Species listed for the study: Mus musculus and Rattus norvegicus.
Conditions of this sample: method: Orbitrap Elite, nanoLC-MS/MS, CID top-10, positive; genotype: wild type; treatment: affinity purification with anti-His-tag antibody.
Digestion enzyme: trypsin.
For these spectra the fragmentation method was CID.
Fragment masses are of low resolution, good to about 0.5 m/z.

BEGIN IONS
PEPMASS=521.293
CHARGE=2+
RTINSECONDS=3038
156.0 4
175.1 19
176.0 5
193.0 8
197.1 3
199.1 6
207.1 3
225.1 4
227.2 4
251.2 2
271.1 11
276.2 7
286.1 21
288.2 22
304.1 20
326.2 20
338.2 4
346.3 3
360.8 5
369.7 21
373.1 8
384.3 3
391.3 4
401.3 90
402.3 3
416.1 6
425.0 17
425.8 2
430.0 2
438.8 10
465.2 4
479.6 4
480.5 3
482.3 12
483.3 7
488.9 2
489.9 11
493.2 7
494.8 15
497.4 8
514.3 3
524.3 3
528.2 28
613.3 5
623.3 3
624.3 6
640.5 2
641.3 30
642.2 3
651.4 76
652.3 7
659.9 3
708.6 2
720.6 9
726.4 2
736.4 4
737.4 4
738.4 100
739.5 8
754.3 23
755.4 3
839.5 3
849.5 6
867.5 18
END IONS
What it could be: {"(+27.99)-FQSHIIIR": "90%"}
Matched intensity: 75%
Backbone bonds with an ion: 6 of 7
Precursor neutral mass: 1040.571 Da
Labelled peaks: 738.4 -> y(6) | 401.3 -> y(3) | 651.4 -> y(5) | 641.3 -> b(5) | 528.2 -> b(4) | 754.3 -> b(6) | 288.2 -> y(2) | 369.7 -> y(6)++ | 286.1 -> b(2)-H2O | 326.2 -> y(5)++ | 304.1 -> b(2) | 175.1 -> y(1) | 867.5 -> b(7) | 271.1 -> y(2)-NH3 | 373.1 -> b(3)-H2O | 497.4 -> y(4)-NH3 | 739.5 -> y(6) iso1 | 276.2 -> a(2) | 652.3 -> y(5) iso1 | 624.3 -> b(5)-NH3 | 613.3 -> a(5) | 391.3 -> b(3) | 736.4 -> b(6)-H2O | 384.3 -> y(3)-NH3 | 402.3 -> y(3) iso1 | 623.3 -> b(5)-H2O | 642.2 -> b(5) iso1 | 755.4 -> b(6) iso1 | 514.3 -> y(4)